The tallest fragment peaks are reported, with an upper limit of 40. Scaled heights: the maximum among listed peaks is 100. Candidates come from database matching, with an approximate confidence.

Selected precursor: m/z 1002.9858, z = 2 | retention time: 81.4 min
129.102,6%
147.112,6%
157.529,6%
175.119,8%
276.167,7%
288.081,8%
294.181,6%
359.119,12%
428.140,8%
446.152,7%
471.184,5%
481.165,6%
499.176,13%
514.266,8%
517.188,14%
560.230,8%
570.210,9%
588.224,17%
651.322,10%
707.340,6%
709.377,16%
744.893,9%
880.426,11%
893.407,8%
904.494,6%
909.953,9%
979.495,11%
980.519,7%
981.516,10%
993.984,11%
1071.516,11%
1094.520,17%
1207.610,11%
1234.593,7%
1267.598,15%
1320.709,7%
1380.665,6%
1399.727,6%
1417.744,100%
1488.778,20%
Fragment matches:
  147.112 y1 +K
  294.181 y2 +F
  514.266 y4 +GY
  651.322 y5 +H
  880.426 y7 +TQ
  979.495 y8 +V
  1094.520 y9 +D
  1207.610 y10 +L
  1417.744 y12 +PL
  709.377 y12^2+
  1488.778 y13 +A
  744.893 y13^2+
  909.953 y17^2+
  359.119 b4
  446.152 b5 +S
  517.188 b6 +A
  588.224 b7 +A
  129.102 y1-H2O
  1399.727 y12-H2O
  428.140 b5-H2O
  499.176 b6-H2O
  570.210 b7-H2O
  560.230 a7
  993.984 p-H2O^2+
  288.081 internal N(+0.98)GD
Proposed peptide: AN(+0.98)GDSAAPLLDVTQHGYFK
Confidence: 95%
Alternative assignments: none found
Elemental formula: C89H133N23O30; Calculated monoisotopic mass: 2003.9589 Da; Error: -0.9 ppm; Share of listed intensity explained: 75%; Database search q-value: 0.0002; Order not fixed by the main ion series: A1-N2, G3-D4, P8-L9, T13-Q14, G16-Y17

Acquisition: organism=Marchantia polymorpha. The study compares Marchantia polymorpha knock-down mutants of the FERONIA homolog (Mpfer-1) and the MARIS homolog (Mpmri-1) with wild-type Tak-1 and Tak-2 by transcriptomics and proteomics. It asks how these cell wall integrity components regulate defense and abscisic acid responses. Sample conditions: run type: fraction series; material: thallus with rhizoids; pooled conditions: Tak-1, Tak-2, Mpfer-1, Mpmri-1; extract: strong cation exchange fractionation; fraction: SCX fraction 6. Digestion: trypsin. Acquisition: HCD on Q Exactive Plus.